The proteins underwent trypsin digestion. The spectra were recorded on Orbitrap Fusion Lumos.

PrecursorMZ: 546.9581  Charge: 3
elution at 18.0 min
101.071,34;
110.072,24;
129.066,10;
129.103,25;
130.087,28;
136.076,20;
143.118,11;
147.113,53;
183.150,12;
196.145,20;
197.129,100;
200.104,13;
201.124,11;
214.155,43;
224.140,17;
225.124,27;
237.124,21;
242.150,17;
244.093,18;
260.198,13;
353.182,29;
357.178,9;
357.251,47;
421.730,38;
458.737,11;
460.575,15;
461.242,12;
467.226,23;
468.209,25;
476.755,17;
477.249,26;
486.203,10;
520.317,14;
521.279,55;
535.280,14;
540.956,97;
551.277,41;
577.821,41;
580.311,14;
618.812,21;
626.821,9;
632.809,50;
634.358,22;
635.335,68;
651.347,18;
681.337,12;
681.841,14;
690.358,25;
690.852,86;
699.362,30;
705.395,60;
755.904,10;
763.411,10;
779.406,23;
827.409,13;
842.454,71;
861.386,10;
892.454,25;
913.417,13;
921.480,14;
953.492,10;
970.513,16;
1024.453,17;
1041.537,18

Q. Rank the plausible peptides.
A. QLQDLAQHANYPIK
Reliability: very high, 99%

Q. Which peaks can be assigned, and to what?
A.
540.956,p-H2O(3+)
690.852,y12-NH3(2+)
842.454,y7
635.335,y11(2+)
705.395,y6
521.279,y9(2+)
147.113,y1
632.809,b11-H2O(2+)
357.251,y3
214.155,a2
551.277,b10-H2O(2+)
577.821,y10(2+)
421.730,y7(2+)
101.071,a1
699.362,y12(2+)
353.182,b3-NH3
130.087,y1-NH3
225.124,b2-NH3
477.249,y8-NH3(2+)
690.358,y12-H2O(2+)
129.103,y1-H2O
468.209,b4-NH3
110.072,immonium H
779.406,b7-H2O
467.226,b4-H2O
634.358,y5
136.076,immonium Y
651.347,b6-H2O
244.093,internal QD
242.150,b2
224.140,b2-H2O
970.513,y8
580.311,b5-H2O
520.317,y4
681.841,b12-H2O(2+) isotope
200.104,internal AQ
260.198,y2
681.337,b12-H2O(2+)
458.737,b8-H2O(2+)
755.904,y13(2+)
953.492,y8-NH3
357.178,internal LQD
626.821,y11-NH3(2+)